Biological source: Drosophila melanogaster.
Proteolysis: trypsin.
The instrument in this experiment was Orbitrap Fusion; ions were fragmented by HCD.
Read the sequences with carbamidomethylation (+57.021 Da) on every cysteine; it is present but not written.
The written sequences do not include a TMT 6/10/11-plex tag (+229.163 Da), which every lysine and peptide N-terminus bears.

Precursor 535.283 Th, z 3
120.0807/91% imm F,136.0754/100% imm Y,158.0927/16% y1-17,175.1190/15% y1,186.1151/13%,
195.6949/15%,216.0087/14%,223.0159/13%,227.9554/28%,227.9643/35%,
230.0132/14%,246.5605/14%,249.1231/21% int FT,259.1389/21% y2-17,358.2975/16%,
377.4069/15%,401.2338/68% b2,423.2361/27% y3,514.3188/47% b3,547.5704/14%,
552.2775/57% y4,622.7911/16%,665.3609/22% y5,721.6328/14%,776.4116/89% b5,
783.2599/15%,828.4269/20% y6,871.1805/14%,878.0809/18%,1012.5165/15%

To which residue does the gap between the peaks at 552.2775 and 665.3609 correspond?
Between the peaks lies a gap of 113.0834, matching leucine or isoleucine (L/I), for which the residue mass is 113.0841.

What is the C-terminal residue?
Arginine, symbol R.

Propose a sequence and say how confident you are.
NGLFDYLEFTR
ID confidence: almost certain

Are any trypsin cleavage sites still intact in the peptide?
Zero missed sites.